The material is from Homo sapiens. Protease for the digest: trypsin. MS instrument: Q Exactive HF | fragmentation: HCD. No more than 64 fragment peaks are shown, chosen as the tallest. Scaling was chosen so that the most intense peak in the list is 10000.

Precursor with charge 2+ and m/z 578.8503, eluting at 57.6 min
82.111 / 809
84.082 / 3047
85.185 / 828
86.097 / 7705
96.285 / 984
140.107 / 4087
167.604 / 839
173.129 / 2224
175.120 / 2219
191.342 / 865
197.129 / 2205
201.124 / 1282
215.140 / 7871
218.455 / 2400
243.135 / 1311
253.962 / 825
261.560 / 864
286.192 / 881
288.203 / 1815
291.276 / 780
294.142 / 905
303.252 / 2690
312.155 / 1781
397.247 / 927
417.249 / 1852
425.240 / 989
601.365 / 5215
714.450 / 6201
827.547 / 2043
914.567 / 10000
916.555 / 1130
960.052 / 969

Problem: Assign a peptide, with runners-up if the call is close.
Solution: EISLLK(prop)ELR (high, 90%)

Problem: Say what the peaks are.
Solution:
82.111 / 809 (none)
84.082 / 3047 (none)
85.185 / 828 (none)
86.097 / 7705 (immonium L/I)
96.285 / 984 (none)
140.107 / 4087 (none)
167.604 / 839 (none)
173.129 / 2224 (IS-CO internal)
175.120 / 2219 (y1)
191.342 / 865 (none)
197.129 / 2205 (none)
201.124 / 1282 (IS internal)
215.140 / 7871 (a2)
218.455 / 2400 (none)
243.135 / 1311 (b2)
253.962 / 825 (none)
261.560 / 864 (none)
286.192 / 881 (none)
288.203 / 1815 (y2)
291.276 / 780 (none)
294.142 / 905 (none)
303.252 / 2690 (none)
312.155 / 1781 (b3-H2O)
397.247 / 927 (none)
417.249 / 1852 (y3)
425.240 / 989 (b4-H2O)
601.365 / 5215 (y4)
714.450 / 6201 (y5)
827.547 / 2043 (y6)
914.567 / 10000 (y7)
916.555 / 1130 (none)
960.052 / 969 (none)

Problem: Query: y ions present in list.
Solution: y1, y2, y3, y4, y5, y6 and y7.

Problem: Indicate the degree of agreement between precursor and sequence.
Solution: m/z (calc) = 578.8504; error = -0.2 ppm.

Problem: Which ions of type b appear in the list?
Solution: b2.

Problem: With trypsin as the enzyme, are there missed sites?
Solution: No site was missed.